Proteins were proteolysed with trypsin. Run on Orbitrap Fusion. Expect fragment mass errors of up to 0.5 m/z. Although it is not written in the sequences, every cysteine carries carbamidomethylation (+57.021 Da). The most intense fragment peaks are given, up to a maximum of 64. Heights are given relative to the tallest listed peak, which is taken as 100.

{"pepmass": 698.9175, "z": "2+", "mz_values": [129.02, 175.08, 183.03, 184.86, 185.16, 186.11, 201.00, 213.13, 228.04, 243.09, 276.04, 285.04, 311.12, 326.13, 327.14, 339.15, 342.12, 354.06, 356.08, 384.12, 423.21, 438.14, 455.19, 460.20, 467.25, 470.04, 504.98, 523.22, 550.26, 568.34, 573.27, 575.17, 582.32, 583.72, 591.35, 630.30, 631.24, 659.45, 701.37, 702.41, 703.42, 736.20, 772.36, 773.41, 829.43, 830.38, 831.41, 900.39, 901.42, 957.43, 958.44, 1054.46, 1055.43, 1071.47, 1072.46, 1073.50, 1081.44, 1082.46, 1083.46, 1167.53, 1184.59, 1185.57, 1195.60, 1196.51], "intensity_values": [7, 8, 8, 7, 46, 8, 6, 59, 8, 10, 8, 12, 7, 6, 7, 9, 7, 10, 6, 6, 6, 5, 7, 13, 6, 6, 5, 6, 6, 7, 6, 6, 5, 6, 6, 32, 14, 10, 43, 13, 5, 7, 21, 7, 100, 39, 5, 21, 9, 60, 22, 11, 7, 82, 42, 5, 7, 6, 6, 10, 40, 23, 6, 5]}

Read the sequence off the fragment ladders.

The precursor sits at m/z 698.9175 with charge 2+, so the neutral mass is 1395.820 Da.

y ladder from the C-terminus, baseline water + proton = 19.018:
y1 175.08: +156.06 = R
y2 276.04: +100.96 = T
y4 460.20: +184.16 = possibly A + L/I, or P + S
y5 573.27: +113.07 = L/I
y6 630.30: +57.03 = G
y7 701.37: +71.07 = A
y8 772.36: +70.99 = A
y9 829.43: +57.07 = G
y10 900.39: +70.96 = A
y11 957.43: +57.04 = G
y12 1071.47: +114.04 = N
y13 1184.59: +113.12 = L/I
From the final y ion to the full peptide (MH+): 212.24 = possibly D + P, or L/I + V

b series from the N-terminal end, starting value H+ (1.007):
b2 213.13: +212.12 = possibly D + P, or L/I + V
b3 326.13: +113.00 = L/I
b? 568.34: +242.21 = possibly E + L/I, or K/Q + N

So far the sequence reads <gap 212.12>LNGAGAAGL<gap 184.16>TR, with masses in place of the unread parts. I and L are not distinguished.

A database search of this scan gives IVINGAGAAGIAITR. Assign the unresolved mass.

IV weighs 212.152, for the gap of 212.12.
AI weighs 184.121, for the gap of 184.16.
Its calculated mass is 1395.820 Da, and the precursor gives 1395.820.

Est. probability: 99%
Peak identities: [(175.08, "y1"), (276.04, "y2"), (460.20, "y4"), (573.27, "y5"), (630.30, "y6"), (701.37, "y7"), (772.36, "y8"), (829.43, "y9"), (900.39, "y10"), (957.43, "y11"), (1071.47, "y12"), (1184.59, "y13"), (213.13, "b2"), (326.13, "b3"), (568.34, "b6"), (1054.46, "y12-NH3"), (1167.53, "y13-NH3"), (423.21, "b4-NH3"), (550.26, "b6-H2O"), (185.16, "a2"), (631.24, "y6 iso1"), (702.41, "y7 iso1"), (773.41, "y8 iso1"), (830.38, "y9 iso1"), (901.42, "y10 iso1"), (958.44, "y11 iso1"), (1055.43, "y12-NH3 iso1"), (1072.46, "y12 iso1"), (1185.57, "y13 iso1")]